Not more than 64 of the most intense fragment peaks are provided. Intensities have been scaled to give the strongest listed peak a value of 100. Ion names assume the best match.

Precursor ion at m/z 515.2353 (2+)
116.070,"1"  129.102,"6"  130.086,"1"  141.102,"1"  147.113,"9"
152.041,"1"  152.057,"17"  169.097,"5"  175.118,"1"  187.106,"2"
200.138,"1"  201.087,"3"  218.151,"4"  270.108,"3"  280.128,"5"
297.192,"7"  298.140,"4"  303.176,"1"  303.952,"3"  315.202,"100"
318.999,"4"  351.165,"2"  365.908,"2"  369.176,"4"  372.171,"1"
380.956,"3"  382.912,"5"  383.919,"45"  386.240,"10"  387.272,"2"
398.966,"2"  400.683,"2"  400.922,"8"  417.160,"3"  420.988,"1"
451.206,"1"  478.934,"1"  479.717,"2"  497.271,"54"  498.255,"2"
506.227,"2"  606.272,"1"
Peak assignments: 147.113: y1, 606.272: y6, 372.171: y7(2+), 400.683: y8(2+), 451.206: y9(2+), 479.717: y10(2+), 129.102: y1-H2O, 130.086: y1-NH3, 187.106: y2-NH3, 506.227: prec-H2O(2+)
Ranked matches: {"AGTGHEEGSGK": 0.90}
Modifications: none
Calculated monoisotopic mass: 1028.4523 Da
Taxon: Akkermansia muciniphila
Precursor neutral mass: 1028.456 Da
Order not shown by the fragments: E6-G10

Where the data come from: Organism of origin: Akkermansia muciniphila ATCC BAA-835. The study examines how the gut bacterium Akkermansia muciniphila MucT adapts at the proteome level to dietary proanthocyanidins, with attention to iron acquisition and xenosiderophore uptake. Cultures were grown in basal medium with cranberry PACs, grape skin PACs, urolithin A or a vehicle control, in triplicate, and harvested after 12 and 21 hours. Proteins were cut into peptides with trypsin. Fragmentation was carried out by HCD, with Orbitrap Exploris 480 as the instrument.